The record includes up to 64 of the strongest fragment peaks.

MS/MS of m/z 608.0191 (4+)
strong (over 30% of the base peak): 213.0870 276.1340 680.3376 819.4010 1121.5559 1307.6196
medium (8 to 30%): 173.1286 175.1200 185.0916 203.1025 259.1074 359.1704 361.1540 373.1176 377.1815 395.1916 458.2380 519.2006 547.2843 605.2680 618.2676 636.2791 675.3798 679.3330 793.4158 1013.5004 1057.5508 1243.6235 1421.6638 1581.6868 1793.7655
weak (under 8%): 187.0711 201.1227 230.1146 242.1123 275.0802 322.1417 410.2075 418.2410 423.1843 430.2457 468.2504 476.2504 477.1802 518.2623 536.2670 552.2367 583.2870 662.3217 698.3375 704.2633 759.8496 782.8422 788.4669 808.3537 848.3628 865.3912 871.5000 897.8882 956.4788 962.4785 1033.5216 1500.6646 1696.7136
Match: FQTVC[Carbamidomethyl]PDC[Carbamidomethyl]NGEGEM[Oxidation]IKEKDR (confident)
Theoretical neutral mass: 2428.0457 Da
Precursor mass error: +0.6 ppm
Matched intensity: 47%
Bonds covered: 15 of 19
Protein: Mitochondrial protein import protein MAS5 (SMACR_00364, A0A8S8ZR98)
Position in protein: 188-207
Organism: Sordaria macrospora
Measured neutral mass: 2428.047 Da
Residues whose order the peaks leave open: F1-Q2, G10-E11, G12-E13, K18-D19
Assigned peaks: {"175.1200": "y1", "418.2410": "y3", "547.2843": "y4", "675.3798": "y5", "788.4669": "y6", "468.2504": "y7++", "1121.5559": "y9", "1307.6196": "y11", "1421.6638": "y12", "1581.6868": "y13", "1696.7136": "y14", "1793.7655": "y15", "276.1340": "b2", "377.1815": "b3", "476.2504": "b4", "636.2791": "b5", "848.3628": "b7", "871.5000": "y7-CH4SO", "1243.6235": "y11-CH4SO", "782.8422": "y13-NH3++", "259.1074": "b2-NH3", "359.1704": "b3-H2O", "458.2380": "b4-H2O", "618.2676": "b5-H2O", "361.1540": "int(TVC[Carbamidomethyl])", "373.1176": "int(C[Carbamidomethyl]PD)", "518.2623": "int(EM[Oxidation]IK)"}

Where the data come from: Organism: Sordaria macrospora. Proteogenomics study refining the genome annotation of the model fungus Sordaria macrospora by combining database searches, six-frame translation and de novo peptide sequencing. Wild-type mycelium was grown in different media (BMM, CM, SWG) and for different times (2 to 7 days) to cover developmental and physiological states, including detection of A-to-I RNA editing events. Experimental condition: strain: R19027 (wild type); genotype: wild type; genome: PRJNA391581; material: mycelium; time: 7 days; medium: BMM liquid medium; method: trypsin digestion, pH 8. Proteins were subjected to digestion with trypsin.